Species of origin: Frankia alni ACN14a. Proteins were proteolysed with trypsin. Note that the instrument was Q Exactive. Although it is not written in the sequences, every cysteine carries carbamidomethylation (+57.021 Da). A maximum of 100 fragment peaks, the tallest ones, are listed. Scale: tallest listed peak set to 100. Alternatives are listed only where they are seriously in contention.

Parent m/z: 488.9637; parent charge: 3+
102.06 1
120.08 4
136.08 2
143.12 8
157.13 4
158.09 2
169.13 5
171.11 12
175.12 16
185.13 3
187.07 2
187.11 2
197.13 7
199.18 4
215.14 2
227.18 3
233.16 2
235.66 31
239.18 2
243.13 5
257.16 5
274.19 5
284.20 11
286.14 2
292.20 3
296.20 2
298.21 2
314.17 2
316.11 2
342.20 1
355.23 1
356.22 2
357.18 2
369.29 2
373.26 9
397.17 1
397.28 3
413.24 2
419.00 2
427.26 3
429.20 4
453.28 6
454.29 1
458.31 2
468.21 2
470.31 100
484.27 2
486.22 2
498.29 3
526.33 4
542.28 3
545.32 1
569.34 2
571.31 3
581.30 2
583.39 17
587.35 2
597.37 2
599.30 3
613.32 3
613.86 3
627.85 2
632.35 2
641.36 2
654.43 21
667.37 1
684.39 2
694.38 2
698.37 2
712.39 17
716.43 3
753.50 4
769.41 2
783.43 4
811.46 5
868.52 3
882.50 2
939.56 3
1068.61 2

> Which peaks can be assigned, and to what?
  175.12 y1
  274.19 y2
  373.26 y3
  470.31 y4
  235.66 y4^2
  583.39 y5
  292.20 y5^2
  654.43 y6
  753.50 y7
  868.52 y8
  939.56 y9
  1068.61 y10
  171.11 b2
  284.20 b3
  397.28 b4
  526.33 b5
  597.37 b6
  712.39 b7
  811.46 b8
  882.50 b9
  158.09 y1-NH3
  257.16 y2-NH3
  453.28 y4-NH3
  694.38 b7-H2O
  143.12 a2
  369.29 a4
  684.39 a7
  157.13 int AL-CO
  169.13 int PV-CO
  185.13 int AL
  187.07 int AD
  197.13 int PV
  199.18 int LL-CO
  215.14 int LE-CO
  227.18 int LL
  243.13 int LE
  286.14 int ADV
  296.20 int PVV
  298.21 int ALL
  314.17 int LEA
  316.11 int EAD
  357.18 int ADVA
  427.26 int ALLE
  429.20 int LEAD
  102.06 imm E

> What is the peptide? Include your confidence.
VALLEADVALPVVR, almost certain, 99%

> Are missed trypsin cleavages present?
No missed sites.

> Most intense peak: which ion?
m/z 470.31 is identified as y4, representing the last 4 residues (PVVR), charge 1+.

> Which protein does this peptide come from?
Signal recognition particle protein (ffh, Q0RDP1), residues 36 to 49.